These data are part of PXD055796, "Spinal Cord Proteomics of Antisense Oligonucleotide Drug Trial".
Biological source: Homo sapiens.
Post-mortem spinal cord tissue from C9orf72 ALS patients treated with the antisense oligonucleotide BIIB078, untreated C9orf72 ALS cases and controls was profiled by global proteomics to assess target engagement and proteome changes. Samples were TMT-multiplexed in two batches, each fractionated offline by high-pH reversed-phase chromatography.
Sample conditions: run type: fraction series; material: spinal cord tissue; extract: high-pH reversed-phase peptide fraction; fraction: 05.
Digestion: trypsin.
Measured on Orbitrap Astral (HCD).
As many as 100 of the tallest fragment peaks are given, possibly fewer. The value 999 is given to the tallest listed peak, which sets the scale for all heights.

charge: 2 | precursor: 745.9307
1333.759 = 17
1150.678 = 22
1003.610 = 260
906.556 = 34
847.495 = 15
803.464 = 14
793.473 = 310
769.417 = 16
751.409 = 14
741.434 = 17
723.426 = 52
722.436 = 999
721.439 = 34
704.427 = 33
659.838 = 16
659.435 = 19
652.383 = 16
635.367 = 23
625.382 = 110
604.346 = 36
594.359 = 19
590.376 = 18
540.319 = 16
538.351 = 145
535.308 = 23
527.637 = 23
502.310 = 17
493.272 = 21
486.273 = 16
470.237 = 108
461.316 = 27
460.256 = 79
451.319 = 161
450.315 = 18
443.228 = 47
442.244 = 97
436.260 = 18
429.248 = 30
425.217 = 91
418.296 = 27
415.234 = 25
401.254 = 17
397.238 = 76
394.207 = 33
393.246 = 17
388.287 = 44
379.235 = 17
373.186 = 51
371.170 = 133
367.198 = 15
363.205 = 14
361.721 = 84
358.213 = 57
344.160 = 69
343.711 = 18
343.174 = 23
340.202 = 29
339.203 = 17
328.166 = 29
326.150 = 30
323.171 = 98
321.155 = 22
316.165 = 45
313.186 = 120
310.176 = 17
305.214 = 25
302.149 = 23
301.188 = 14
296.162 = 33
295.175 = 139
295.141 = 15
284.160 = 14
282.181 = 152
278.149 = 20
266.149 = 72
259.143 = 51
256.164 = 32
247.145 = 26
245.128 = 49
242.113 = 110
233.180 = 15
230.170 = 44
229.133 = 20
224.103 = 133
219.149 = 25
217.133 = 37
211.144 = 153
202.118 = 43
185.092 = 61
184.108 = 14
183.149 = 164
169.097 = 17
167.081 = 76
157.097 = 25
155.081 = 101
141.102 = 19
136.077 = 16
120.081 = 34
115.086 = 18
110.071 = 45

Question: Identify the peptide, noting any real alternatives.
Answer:
1. GPSVFPLAPSSK[+304.2071] [firm, 99%]

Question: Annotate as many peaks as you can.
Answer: 451.319 [y1+], 538.351 [y2+], 625.382 [y3+], 722.436 [y4+], 793.473 [y5+], 906.556 [y6+], 1003.610 [y7+], 502.310 [y7++], 1150.678 [y8+], 155.081 [b2+], 242.113 [b3+], 769.417 [b8+], 704.427 [y4-H2O+], 224.103 [b3-H2O+], 323.171 [b4-H2O+], 470.237 [b5-H2O+], 751.409 [b8-H2O+], 141.102 [int(AP-CO)], 157.097 [int(PS-CO)], 167.081 [int(PS-H2O)], 169.097 [int(AP)], 183.149 [int(PL-CO)], 185.092 [int(PS)], 211.144 [int(PL)], 217.133 [int(FP-CO)], 219.149 [int(VF-CO)], 245.128 [int(FP)], 247.145 [int(VF)], 266.149 [int(PSV-H2O)], 282.181 [int(PLA)], 284.160 [int(PSV)], 358.213 [int(FPL)], 379.235 [int(PLAP)], 429.248 [int(FPLA)], 120.081 [F immonium], 305.214 [intact tag]

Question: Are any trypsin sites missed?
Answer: Missed cleavages: none.

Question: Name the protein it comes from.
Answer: Immunoglobulin gamma-1 heavy chain (P0DOX5), residues 124 to 135; number of other genes with the same peptide: 1.

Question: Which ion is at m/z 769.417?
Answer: m/z 769.417 is assigned as b8+, that is, the first 8 residues (GPSVFPLA), charge 1+.

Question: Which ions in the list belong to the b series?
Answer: b2, b3 and b8.